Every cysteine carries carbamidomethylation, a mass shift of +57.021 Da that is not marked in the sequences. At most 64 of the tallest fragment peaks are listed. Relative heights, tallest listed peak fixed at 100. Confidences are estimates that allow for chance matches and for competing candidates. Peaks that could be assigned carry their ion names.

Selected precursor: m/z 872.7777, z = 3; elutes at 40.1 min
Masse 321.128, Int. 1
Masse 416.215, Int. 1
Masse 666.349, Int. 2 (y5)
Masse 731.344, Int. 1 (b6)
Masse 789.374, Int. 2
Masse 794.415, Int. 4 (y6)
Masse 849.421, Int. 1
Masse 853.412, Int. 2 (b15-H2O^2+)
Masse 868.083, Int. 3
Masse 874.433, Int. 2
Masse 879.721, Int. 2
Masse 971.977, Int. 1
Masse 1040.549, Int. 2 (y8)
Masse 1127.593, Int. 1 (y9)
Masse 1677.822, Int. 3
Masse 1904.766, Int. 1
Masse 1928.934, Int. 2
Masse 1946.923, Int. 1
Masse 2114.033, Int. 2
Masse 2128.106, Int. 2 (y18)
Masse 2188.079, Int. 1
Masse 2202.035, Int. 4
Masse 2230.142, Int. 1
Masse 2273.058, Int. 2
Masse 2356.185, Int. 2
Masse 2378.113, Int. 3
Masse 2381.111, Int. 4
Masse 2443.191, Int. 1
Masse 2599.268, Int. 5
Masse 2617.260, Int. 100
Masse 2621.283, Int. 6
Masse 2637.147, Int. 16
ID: FNNIQNDKLATTESFVQNYTIR
Estimated confidence: 0.90
Elemental formula: C115H178N32O38
Precursor mass error: +5.1 ppm
Share of listed intensity explained: 8%
Bonds covered: 6 of 21
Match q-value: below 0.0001
Protein match: Outer membrane receptor proteins, mostly Fe transport (SAMN05444388_101457, A0A1M5GKQ4)
Location: 747-768
Measured neutral mass: 2615.311 Da
Stretches of unproven order: F1-I4, Q5-N6, D7-E13, F15-V16, N18-R22

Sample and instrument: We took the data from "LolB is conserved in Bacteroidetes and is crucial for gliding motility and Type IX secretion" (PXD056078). Organism: Flavobacterium johnsoniae. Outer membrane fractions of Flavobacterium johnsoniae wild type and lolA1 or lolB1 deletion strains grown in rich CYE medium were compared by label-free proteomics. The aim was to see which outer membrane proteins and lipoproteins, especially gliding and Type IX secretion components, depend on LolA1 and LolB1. Proteolysis: trypsin. Instrument for these spectra: timsTOF Pro.